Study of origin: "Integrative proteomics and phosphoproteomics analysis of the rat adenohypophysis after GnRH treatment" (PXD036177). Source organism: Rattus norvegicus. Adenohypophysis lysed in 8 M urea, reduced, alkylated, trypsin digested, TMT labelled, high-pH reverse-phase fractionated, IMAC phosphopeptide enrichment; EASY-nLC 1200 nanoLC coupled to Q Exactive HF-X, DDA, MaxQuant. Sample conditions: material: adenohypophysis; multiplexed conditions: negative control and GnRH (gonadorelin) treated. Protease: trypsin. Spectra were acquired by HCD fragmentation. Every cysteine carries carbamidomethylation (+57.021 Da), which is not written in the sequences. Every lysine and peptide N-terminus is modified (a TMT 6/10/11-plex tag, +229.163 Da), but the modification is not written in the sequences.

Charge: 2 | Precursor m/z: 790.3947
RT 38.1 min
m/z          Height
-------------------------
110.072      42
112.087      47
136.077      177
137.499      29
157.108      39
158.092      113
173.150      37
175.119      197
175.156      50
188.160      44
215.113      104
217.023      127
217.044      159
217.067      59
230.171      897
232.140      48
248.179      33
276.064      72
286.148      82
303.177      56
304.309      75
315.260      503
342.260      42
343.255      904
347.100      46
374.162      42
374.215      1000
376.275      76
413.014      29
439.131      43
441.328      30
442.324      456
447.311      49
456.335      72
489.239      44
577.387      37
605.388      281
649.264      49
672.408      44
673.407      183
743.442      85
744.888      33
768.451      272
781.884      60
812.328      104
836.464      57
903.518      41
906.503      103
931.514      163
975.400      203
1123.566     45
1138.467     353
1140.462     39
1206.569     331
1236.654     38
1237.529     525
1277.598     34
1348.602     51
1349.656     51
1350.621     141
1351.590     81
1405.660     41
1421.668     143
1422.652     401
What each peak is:
- y4, 374.22
- b1, 343.26
- tag ion, 230.17
- y10, 1237.53
- a1, 315.26
- b2, 442.32
- y9, 1138.47
- b7, 1206.57
- b3, 605.39
- b4, 768.45
- y8, 975.40
- y1, 175.12
- imm. Y, 136.08
- b5, 931.51
- y1-NH3, 158.09
- y7, 812.33
- y2-NH3, 215.11
- y3-NH3, 286.15
- internal-CD, 276.06
- prec-NH3 2+, 781.88
- y3, 303.18
- y6, 649.26
- y2, 232.14
- imm. R-NH3, 112.09
- internal-CDA, 347.10
- y5, 489.24
- internal-YCD, 439.13
- b10, 1405.66
- a5, 903.52
- y1-H2O, 157.11
- a3, 577.39
- b8, 1277.60
Best match: IVYYYCDAAGR
ID confidence: 99%
Bonds covered: 10 of 10
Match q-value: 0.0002
Residues the ladder does not order: none